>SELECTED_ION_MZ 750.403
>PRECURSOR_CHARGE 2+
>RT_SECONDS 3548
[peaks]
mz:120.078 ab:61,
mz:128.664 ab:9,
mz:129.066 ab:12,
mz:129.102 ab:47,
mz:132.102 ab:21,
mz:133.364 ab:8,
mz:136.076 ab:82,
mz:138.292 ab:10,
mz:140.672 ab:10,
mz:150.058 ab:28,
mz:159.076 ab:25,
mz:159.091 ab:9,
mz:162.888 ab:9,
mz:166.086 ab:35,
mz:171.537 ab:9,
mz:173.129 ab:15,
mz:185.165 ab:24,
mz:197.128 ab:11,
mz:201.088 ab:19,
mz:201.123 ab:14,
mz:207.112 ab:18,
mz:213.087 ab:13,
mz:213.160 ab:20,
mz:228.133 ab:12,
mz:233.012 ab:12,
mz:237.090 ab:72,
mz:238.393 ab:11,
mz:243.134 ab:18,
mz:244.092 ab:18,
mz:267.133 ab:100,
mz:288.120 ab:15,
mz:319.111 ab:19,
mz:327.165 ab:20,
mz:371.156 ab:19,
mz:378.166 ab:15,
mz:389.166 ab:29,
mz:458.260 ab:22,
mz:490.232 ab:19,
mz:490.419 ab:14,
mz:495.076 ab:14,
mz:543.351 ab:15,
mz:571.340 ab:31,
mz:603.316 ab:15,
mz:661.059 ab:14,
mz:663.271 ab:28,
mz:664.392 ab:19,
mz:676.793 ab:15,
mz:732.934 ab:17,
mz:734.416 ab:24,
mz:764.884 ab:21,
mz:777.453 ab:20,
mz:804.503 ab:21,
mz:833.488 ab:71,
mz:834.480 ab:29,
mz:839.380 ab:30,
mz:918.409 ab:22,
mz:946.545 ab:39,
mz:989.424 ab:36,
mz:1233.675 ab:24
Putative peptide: LSKEIYVISAETF
Posterior probability: 0.99
PTMs: none; Formula: C70H110N14O22; Explained intensity: 41%; Bond coverage: 8 of 12; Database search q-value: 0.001; Protein: ATP synthase peripheral stalk subunit b, mitochondrial (ATP5PB, P24539); Organism: Homo sapiens; Precursor neutral mass: 1498.791 Da; Residues whose order the peaks leave open: L1-S2, K3-E4, S9-E11
Assigned peaks:
| m/z | ion |
|---|---|
| 120.08 | F immonium |
| 136.08 | Y immonium |
| 166.09 | y1 |
| 173.13 | a2 |
| 201.12 | b2 |
| 267.13 | y2 |
| 288.12 | int SAE |
| 378.17 | y3-H2O |
| 389.17 | int SAET |
| 458.26 | b4 |
| 543.35 | a5 |
| 571.34 | b5 |
| 734.42 | b6 |
| 833.49 | b7 |
| 946.55 | b8 |
| 1233.68 | b11 |

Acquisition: The biological source of the sample is Homo sapiens. Conditions of this sample: strain: C1R.B*07:02; material: B-lymphoblastoid cells; genotype: transfected with HLA-B*07:02; treatment: uninfected; extract: HLA class I peptides immunopurified with W6/32 antibody; fraction: pool 7. These peptides were analyzed without prior protease digestion. Spectrometer: Q Exactive.